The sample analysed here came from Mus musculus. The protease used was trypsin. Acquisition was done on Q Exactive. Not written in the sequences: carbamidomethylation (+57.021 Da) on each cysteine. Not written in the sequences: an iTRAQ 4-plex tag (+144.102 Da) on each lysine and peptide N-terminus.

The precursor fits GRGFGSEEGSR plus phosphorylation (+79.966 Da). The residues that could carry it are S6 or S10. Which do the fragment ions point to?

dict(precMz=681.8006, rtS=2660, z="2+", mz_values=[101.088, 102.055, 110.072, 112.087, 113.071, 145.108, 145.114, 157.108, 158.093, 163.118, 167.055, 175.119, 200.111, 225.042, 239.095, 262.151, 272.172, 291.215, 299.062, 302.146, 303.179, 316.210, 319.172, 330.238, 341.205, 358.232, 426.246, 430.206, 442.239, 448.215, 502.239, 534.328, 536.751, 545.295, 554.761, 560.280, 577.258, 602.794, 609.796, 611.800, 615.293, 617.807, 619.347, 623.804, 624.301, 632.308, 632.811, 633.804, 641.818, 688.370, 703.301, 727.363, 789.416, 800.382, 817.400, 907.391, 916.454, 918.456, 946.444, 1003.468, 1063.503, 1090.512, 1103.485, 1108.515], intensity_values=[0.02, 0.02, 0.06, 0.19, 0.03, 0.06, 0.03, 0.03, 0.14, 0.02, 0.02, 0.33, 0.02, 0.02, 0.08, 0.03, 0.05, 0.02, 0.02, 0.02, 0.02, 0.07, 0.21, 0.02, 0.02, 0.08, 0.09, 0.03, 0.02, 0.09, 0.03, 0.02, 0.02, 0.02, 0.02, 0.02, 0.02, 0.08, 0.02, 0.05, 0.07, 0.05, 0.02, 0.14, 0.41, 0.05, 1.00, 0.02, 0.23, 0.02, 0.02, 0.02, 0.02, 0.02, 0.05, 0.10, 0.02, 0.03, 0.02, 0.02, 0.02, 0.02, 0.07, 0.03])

S6 is the modified position, so the peptide reads GRGFGS[+79.9663]EEGSR. What is seen for y2 at 262.151, y3 at 319.172 and y4 at 448.215 fits S6 and does not fit S10.

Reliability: firm, 99%
Peak labels:
102.055 imm E
112.087 imm R-NH3
145.108 tag ion
157.108 y1-H2O
158.093 y1-NH3
175.119 y1
262.151 y2
302.146 y3-NH3
319.172 y3
330.238 a2
341.205 b2-NH3
358.232 b2
430.206 y4-H2O
448.215 y4
502.239 b9-H3PO4^2+
545.295 b4-NH3
577.258 y5
619.347 b5
632.811 precursor-H3PO4^2+
688.370 b6-H3PO4
703.301 y7-H3PO4
817.400 b7-H3PO4
907.391 y9-H3PO4
946.444 b8-H3PO4
1003.468 b9-H3PO4
1090.512 b10-H3PO4